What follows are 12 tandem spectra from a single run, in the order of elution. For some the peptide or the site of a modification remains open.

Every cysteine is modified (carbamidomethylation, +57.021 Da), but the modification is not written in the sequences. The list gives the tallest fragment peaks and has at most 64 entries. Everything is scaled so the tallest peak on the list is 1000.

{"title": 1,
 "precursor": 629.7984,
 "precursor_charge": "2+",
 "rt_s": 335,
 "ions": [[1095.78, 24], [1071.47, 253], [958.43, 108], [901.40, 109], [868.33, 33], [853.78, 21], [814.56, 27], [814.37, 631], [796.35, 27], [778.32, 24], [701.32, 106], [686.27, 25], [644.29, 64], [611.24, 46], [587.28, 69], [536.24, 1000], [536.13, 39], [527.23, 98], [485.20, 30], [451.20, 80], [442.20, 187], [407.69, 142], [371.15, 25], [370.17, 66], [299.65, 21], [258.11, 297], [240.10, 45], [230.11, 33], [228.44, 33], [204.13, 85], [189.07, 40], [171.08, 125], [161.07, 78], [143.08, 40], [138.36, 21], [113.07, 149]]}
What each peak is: none
Best hit: no peptide assigned
Precursor neutral mass: 1257.582 Da

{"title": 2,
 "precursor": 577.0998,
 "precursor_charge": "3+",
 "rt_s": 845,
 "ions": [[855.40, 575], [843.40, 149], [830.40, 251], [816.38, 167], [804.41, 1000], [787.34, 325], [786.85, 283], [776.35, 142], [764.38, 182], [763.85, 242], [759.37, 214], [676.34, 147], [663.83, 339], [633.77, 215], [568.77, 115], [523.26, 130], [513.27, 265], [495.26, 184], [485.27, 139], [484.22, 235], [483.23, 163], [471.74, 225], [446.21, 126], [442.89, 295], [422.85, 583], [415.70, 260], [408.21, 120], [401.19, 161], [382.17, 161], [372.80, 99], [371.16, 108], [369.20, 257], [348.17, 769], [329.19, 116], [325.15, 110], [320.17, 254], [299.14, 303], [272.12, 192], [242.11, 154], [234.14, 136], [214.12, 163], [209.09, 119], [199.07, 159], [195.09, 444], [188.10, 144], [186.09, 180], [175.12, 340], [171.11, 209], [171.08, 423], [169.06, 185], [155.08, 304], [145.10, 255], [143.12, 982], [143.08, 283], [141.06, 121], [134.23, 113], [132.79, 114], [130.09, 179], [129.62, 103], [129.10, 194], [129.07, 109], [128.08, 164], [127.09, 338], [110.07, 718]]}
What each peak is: none
Best hit: none found
Precursor neutral mass: 1728.278 Da

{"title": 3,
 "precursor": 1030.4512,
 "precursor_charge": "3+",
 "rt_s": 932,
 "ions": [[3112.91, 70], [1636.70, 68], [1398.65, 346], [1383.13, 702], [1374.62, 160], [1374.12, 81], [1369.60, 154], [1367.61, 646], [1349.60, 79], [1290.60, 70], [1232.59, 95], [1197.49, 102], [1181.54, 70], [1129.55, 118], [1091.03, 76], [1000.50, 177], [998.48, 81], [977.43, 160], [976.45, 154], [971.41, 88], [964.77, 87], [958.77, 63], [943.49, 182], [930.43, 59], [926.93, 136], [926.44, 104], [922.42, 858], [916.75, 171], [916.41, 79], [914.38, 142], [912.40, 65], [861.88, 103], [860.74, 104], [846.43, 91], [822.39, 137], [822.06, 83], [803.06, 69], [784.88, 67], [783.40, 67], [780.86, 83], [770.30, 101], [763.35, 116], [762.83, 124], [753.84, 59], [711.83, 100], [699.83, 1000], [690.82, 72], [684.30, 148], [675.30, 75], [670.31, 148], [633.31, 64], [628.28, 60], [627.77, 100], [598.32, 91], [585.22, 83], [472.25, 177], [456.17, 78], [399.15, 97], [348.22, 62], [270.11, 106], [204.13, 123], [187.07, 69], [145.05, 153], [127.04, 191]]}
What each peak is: none
Best hit: unidentified
Precursor neutral mass: 3088.332 Da

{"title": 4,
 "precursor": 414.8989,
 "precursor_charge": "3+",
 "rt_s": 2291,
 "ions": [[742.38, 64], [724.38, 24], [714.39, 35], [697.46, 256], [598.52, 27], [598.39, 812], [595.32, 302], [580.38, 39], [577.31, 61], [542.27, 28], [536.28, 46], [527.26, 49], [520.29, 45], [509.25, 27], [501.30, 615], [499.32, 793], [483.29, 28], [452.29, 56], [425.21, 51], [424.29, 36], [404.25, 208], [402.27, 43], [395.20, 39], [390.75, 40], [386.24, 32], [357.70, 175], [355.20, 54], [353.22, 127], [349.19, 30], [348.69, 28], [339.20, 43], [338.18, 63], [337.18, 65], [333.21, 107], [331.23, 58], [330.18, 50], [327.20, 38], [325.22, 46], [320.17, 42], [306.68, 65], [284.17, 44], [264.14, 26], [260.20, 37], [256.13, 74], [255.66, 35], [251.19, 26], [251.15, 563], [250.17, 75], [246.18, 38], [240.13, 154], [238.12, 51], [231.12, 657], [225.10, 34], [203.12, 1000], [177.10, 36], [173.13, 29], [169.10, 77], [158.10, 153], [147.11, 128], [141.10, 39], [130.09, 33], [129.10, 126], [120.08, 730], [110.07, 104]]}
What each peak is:
147.11: y(1)+ +K
246.18: y(2)+ +V
333.21: y(3)+ +S
404.25: y(4)+ +A
501.30: y(5)+ +P
251.15: y(5)++
338.18: b(3)+ +SIH
425.21: b(4)+ +S
595.32: b(6)+ +LG
742.38: b(7)+ +F
129.10: y(1)-H2O+
130.09: y(1)-NH3+
386.24: y(4)-H2O+
483.29: y(5)-H2O+
320.17: b(3)-H2O+
520.29: b(5)-H2O+
577.31: b(6)-H2O+
724.38: b(7)-H2O+
173.13: a(2)+
714.39: a(7)+
238.12: internal PAS-H2O
256.13: internal PAS
355.20: internal PASV
395.20: internal HSLG
110.07: imm H
120.08: imm F
Best hit: SIHSLGFPASVK (confidence 99%)
Modifications: none | Organism: Rattus norvegicus | Precursor neutral mass: 1241.675 Da
Likely co-fragmented peptide: MVVPAALK, charge 2, m/z 414.75; its peaks: b(2)+ 231.12, y(2)+ 260.20, b(3)+ 330.18, y(3)+ 331.23, y(4)+ 402.27, y(5)+ 499.32, y(6)+ 598.39, y(7)+ 697.46

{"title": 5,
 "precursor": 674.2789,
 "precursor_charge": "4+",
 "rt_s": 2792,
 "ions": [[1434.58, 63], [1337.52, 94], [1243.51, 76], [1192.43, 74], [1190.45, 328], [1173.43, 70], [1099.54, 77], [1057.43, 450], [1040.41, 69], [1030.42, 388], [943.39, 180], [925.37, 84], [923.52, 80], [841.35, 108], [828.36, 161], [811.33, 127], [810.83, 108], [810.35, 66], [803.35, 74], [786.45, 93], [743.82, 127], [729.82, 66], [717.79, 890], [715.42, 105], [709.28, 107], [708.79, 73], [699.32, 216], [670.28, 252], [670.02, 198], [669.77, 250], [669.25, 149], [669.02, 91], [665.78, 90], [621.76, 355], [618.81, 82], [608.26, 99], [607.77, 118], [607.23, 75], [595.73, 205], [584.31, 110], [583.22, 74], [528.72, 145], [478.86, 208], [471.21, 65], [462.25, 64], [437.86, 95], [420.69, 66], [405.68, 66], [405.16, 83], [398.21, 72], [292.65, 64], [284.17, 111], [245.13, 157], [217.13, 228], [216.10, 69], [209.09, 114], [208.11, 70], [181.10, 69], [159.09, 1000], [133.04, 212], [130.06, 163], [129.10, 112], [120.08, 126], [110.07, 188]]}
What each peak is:
284.17: y(2)+ +HK
398.21: y(3)+ +N
292.65: y(4)++ +W
699.32: y(5)+ +D
828.36: y(6)+ +E
943.39: y(7)+ +D
1030.42: y(8)+ +S
1190.45: y(9)+ +C
595.73: y(9)++
1337.52: y(10)+ +F
1434.58: y(11)+ +P
717.79: y(11)++
478.86: y(11)+++
810.83: y(12)++ +W
129.10: y(1)-H2O+
810.35: y(6)-H2O+
811.33: y(6)-NH3+
405.68: y(6)-H2O++
1173.43: y(9)-NH3+
708.79: y(11)-H2O++
208.11: b(2)-H2O+
209.09: b(2)-NH3+
841.35: b(7)-NH3+
420.69: b(7)-H2O++
471.21: b(8)-H2O++
1057.43: b(9)-NH3+
528.72: b(9)-H2O++
1243.51: b(10)-NH3+
621.76: b(10)-H2O++
743.82: b(12)-H2O++
669.77: precursor-H2O++++
670.02: precursor-NH3++++
216.10: internal SQ
217.13: internal PF-CO
245.13: internal PF
405.16: internal PFC
110.07: imm H
120.08: imm F
133.04: imm C(cam)
159.09: imm W
670.28: precursor-NH3++++ isotope
709.28: y(11)-H2O++ isotope
Best hit: QPSQCKETDWPFCSDEDWNHK (confidence 99%)
Modifications: only the fixed ones | Organism: Rattus norvegicus | Precursor neutral mass: 2693.086 Da

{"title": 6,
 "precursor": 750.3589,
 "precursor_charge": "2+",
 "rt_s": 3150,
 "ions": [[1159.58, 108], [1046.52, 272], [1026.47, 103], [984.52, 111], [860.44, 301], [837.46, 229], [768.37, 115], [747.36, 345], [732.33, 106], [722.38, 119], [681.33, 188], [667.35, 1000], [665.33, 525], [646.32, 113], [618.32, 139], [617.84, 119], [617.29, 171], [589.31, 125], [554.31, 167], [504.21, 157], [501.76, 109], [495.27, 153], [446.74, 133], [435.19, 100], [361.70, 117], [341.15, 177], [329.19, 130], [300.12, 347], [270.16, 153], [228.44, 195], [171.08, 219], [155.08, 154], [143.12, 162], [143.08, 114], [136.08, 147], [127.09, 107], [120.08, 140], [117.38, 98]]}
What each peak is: none
Best hit: unidentified
Precursor neutral mass: 1498.703 Da

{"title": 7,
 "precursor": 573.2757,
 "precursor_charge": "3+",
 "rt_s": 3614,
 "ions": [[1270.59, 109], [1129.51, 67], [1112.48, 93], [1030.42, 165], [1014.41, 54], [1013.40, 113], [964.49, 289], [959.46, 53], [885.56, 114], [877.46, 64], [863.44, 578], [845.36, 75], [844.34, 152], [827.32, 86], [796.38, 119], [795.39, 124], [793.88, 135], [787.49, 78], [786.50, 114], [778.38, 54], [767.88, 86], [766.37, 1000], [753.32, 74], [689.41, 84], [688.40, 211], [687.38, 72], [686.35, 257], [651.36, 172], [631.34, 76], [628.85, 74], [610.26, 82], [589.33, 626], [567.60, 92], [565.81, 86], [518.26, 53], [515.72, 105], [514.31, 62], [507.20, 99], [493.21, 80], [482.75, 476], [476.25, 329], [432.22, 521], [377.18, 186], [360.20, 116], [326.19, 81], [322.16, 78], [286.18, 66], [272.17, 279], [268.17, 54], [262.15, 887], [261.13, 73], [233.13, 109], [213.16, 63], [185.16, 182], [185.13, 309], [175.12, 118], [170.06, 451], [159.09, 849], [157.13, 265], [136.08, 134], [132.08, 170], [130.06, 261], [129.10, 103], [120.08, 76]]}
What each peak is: none
Best hit: unidentified
Precursor neutral mass: 1716.805 Da

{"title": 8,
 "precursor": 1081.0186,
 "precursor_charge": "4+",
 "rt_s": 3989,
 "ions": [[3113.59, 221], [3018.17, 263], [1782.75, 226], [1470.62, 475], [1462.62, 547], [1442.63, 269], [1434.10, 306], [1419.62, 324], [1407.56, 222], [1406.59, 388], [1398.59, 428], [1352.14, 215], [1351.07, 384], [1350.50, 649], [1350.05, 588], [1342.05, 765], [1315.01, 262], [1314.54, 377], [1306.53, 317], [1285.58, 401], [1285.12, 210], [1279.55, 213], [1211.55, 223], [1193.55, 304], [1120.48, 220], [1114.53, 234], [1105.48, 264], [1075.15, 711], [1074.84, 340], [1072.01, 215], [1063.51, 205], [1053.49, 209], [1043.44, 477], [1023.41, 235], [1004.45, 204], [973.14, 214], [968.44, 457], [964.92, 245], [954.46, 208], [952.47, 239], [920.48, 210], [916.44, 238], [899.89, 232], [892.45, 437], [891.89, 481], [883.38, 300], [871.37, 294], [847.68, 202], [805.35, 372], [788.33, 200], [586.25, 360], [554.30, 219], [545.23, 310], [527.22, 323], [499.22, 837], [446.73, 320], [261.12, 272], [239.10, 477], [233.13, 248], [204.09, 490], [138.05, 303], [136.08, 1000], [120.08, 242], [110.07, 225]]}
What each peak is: none
Best hit: no peptide assigned
Precursor neutral mass: 4320.045 Da

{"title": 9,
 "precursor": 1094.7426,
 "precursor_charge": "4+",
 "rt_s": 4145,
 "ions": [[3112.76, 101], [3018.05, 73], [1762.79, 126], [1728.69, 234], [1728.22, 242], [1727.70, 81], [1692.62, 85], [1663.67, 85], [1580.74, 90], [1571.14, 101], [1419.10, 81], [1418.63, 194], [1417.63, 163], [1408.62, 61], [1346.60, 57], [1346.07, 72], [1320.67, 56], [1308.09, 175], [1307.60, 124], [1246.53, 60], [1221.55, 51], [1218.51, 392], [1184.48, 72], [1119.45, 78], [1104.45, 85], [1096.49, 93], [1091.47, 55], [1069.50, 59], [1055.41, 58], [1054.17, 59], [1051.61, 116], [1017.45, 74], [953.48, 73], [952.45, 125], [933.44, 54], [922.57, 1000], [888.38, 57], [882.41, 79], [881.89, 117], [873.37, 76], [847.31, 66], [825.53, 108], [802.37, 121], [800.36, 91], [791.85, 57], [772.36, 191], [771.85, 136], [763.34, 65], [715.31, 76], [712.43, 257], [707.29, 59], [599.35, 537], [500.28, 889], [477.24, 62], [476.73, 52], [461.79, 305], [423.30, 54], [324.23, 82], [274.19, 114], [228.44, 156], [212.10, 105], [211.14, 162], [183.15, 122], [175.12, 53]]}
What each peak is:
175.12: y(1)+ +R
274.19: y(2)+ +V
500.28: y(4)+ +PE
599.35: y(5)+ +V
712.43: y(6)+ +I
825.53: y(7)+ +L
922.57: y(8)+ +P
461.79: y(8)++
1051.61: y(9)+ +E
1307.60: y(22)++
1417.63: y(24)++ +GY
888.38: b(8)+
1017.45: b(9)+ +E
1218.51: b(11)+ +SN
715.31: b(13)++ +PN
771.85: b(14)++ +L
800.36: b(15)++ +G
1762.79: b(16)+ +Y
881.89: b(16)++
1727.70: b(30)++
1184.48: b(31)+++ +P
1408.62: y(24)-H2O++
763.34: b(14)-NH3++
791.85: b(15)-NH3++
873.37: b(16)-NH3++
183.15: internal PL-CO
211.14: internal PL
212.10: internal NP
324.23: internal PLI
423.30: internal PLIV
772.36: b(14)++ isotope
Best hit: VRAEGQSCESNPNLGYPCSHVM[+15.9949]LSCCEGEEPLIVPEVR (confidence 90%)
Modifications: oxidation on M22 | Organism: Rattus norvegicus | Precursor neutral mass: 4374.941 Da

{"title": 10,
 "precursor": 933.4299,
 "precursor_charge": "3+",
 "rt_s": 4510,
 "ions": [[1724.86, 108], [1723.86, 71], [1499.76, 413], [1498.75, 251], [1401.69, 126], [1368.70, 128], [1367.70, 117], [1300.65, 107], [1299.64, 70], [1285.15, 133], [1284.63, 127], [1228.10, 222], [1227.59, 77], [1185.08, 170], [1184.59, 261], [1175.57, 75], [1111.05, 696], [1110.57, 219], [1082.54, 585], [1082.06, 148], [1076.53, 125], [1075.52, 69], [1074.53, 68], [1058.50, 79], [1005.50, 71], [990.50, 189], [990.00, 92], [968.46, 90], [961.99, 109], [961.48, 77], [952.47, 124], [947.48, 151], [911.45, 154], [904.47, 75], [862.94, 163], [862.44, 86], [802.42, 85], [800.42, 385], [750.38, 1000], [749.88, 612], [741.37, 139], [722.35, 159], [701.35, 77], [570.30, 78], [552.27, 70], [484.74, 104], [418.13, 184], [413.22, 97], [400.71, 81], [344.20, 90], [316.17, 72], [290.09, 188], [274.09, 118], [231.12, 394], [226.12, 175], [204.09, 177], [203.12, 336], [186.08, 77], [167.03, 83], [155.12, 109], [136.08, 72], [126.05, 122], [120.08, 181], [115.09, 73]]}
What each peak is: none
Best hit: unknown
Precursor neutral mass: 2797.268 Da

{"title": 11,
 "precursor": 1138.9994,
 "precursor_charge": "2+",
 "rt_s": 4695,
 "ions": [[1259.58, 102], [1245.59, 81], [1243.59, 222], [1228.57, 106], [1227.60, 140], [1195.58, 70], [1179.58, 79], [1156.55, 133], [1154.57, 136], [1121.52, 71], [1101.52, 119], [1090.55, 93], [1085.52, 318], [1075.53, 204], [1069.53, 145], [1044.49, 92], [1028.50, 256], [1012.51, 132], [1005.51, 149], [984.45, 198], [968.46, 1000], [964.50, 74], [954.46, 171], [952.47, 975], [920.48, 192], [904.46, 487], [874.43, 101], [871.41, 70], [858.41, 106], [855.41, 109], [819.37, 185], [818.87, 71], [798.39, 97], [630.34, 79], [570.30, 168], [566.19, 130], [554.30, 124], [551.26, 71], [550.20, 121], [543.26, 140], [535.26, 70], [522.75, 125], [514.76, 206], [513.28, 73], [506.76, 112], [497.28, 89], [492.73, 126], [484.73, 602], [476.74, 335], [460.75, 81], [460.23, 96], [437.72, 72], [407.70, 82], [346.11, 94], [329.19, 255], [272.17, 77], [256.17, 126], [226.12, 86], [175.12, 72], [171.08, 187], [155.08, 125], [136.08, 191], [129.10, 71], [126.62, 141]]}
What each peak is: none
Best hit: unidentified
Precursor neutral mass: 2275.984 Da

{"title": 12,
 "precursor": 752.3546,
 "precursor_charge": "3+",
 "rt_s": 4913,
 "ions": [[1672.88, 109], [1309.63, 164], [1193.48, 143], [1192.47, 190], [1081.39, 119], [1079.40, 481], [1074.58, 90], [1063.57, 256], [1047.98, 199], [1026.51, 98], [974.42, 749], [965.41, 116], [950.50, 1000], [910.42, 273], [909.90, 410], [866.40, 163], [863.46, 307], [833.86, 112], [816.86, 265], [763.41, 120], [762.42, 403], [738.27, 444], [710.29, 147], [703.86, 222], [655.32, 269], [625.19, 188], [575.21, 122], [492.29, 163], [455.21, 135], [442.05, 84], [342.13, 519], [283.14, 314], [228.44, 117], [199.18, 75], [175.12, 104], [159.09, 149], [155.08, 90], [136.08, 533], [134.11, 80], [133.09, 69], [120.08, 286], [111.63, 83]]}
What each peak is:
492.29: y(4)+
762.42: y(7)+ +GNV
863.46: y(8)+ +T
950.50: y(9)+ +S
1063.57: y(10)+ +I
625.19: b(5)+
738.27: b(6)+ +L
1079.40: b(9)+ +PED
1192.47: b(10)+ +I
342.13: internal PED
455.21: internal DELP
655.32: internal PEDIIS
136.08: imm Y
Best hit: YCGDELPEDIISTGNVMTLK (confidence 45%); or YCGDELPEDILSTGNVMTLK (confidence 45%)
The sequence fits with Ile and with Leu.
Precursor neutral mass: 2254.042 Da

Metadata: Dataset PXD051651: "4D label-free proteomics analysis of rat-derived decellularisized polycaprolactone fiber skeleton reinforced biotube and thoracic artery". The sample comes from Rattus norvegicus. Recorded for this sample: material: decellularized polycaprolactone fiber reinforced biotube. Digestion was done with trypsin. Setup: Orbitrap Fusion, HCD.